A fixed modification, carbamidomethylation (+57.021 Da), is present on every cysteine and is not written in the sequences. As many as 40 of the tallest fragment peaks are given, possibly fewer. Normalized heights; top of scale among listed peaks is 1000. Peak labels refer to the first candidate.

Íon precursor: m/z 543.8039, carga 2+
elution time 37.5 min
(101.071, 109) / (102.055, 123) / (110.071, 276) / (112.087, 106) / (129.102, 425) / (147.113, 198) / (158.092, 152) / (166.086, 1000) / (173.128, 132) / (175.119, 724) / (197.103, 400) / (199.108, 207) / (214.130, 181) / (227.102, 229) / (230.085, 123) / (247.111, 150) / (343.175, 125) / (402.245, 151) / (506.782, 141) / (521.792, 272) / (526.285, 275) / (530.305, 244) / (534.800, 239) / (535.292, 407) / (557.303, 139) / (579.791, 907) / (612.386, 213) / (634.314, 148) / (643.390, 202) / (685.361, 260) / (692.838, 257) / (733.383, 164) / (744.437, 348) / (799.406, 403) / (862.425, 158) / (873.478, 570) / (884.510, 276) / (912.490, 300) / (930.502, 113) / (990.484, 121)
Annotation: 175.119 = y1 +R; 402.245 = y3 +NL; 530.305 = y4 +Q; 643.390 = y5 +L; 744.437 = y6 +T; 873.478 = y7 +E; 214.130 = b2 +GR; 343.175 = b3 +E; 557.303 = b5 +TL; 685.361 = b6 +Q; 799.406 = b7 +N; 912.490 = b8 +L; 158.092 = y1-NH3; 506.782 = y8-NH3^2+; 197.103 = b2-NH3; 534.800 = parent-H2O^2+; 535.292 = parent-NH3^2+; 101.071 = immonium Q; 102.055 = immonium E; 112.087 = immonium R-NH3
What it could be:
1. GRETLQNLR (99%)
Precursor error: -0.8 ppm | Cleavages seen: 7 of 8 | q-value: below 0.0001 | Precursor neutral mass: 1085.593 Da
Probably mixed in: VM(ox)PEPAQEVDEKSR (3+, m/z 544.26): 247.111 = b2; 634.314 = y5; 733.383 = y6; 862.425 = y7; 990.484 = y8

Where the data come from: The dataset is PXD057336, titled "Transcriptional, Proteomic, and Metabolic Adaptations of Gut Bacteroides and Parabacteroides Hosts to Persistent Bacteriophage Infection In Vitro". The peptides result from digestion with trypsin. Acquired on Orbitrap Exploris 480 with HCD.